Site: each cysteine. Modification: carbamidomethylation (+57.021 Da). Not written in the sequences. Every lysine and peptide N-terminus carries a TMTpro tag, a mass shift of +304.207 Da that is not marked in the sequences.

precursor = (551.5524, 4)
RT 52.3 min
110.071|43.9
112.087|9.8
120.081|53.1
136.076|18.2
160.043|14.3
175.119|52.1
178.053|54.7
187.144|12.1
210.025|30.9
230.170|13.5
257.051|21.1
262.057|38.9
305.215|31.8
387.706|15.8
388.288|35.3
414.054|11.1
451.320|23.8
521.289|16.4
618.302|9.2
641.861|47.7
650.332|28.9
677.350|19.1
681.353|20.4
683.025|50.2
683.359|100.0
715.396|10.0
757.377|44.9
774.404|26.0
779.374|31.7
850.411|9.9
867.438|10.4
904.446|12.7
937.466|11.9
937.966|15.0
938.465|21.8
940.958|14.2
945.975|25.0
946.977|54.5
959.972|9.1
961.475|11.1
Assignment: SEEEAKFPTMNRR
Assignment confidence: 99%
Modifications: only the fixed ones | Explained intensity: 38% | Backbone bonds with an ion: 8 of 12 | From protein: Protein kinase C delta type (Prkcd, P28867) | Species: Mus musculus | Observed mass: 2202.180 Da
Annotated peaks:
- 112.087: imm R-NH3
- 120.081: imm F
- 175.119: y1
- 305.215: intact tag
- 387.706: y6^2
- 521.289: b2
- 641.861: b6^2
- 650.332: b3
- 677.350: y5
- 715.396: b7^2
- 757.377: y6-NH3
- 774.404: y6
- 779.374: b4
- 850.411: b5
- 904.446: y7-NH3

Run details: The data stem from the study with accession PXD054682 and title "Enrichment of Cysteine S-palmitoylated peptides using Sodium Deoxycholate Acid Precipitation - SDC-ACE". The study covers Acyrthosiphon pisum and Mus musculus. Recorded for this sample: material: tissue membrane protein fraction (pooled TMT mix of six tissues); tmt channels: kidney, heart, brain, liver, brown adipose tissue, white adipose tissue (2 replicates each), tissue mixture; extract: SDC-ACE enriched de-palmitoylated peptides; method: TMTpro labelling, high pH RP fractionation, Orbitrap Exploris 480, HCD; fraction: high pH fraction 04. Proteolytic enzyme: trypsin. The data were collected using HCD fragmentation.